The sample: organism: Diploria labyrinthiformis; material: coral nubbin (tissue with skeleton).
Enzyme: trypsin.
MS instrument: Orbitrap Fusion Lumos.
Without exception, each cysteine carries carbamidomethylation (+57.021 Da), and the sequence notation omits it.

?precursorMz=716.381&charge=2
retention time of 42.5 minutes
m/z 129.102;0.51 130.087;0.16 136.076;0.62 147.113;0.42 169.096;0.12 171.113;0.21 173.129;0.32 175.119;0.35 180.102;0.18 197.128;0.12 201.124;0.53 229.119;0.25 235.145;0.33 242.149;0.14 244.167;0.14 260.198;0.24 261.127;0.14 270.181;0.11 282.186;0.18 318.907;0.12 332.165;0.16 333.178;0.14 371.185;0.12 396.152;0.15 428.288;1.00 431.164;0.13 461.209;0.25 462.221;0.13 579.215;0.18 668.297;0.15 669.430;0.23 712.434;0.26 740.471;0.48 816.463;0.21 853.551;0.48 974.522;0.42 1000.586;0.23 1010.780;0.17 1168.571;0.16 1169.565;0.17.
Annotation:
147.113 y1 +K
260.198 y2 +L
428.288 y4 +PA
669.430 y6 +LQ
740.471 y7 +A
853.551 y8 +I
1000.586 y9 +M[Oxidation]
579.215 b6
129.102 y1-H2O
130.087 y1-NH3
332.165 int AM[Oxidation]I
Top candidate: GDTSAM[Oxidation]IALQPALK (99%)
Elemental formula: C61H106N16O21S | Theoretical neutral mass: 1430.7439 Da | Intensity explained: 39% | Order not fixed by the main ion series: G1-A5, L9-Q10, P11-A12